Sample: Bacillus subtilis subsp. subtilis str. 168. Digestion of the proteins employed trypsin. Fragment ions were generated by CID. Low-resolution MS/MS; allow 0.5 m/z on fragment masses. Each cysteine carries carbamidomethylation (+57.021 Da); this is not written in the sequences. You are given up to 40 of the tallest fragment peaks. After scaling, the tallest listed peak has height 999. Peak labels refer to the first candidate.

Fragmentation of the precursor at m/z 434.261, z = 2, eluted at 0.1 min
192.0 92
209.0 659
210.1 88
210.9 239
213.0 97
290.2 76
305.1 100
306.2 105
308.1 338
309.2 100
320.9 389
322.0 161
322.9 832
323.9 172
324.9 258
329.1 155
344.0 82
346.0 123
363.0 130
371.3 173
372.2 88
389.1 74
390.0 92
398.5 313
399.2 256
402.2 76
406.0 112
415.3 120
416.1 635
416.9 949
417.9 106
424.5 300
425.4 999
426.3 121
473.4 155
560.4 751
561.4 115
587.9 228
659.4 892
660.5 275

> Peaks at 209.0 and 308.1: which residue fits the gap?
The separation is 99.1, consistent with valine (V) at residue mass 99.1.

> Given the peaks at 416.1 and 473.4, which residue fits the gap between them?
The two peaks differ by 57.3; this matches glycine (G), residue mass 57.0.

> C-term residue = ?
Arginine, symbol R.

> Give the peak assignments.
416.1 y(3) +KIR | 473.4 y(4) +G | 560.4 y(5) +S | 659.4 y(6) +V | 209.0 b(2) +AH | 308.1 b(3) +V | 290.2 b(3)-H2O | 399.2 y(3)-NH3 or y(7)^2+ | 425.4 precursor-H2O^2+ | 561.4 y(5) M+1 | 660.5 y(6) M+1

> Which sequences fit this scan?
#1 AHVSGKIR: 99%

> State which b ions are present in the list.
b2 and b3.

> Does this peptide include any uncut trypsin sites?
1; cleavage was missed after K6.

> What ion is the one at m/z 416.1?
Assignment for m/z 416.1: y(3), i.e. the last 3 residues (KIR), charge 1+.

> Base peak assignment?
Ion: precursor-H2O^2+. m/z: 425.4. Corresponds to the whole peptide after loss of water.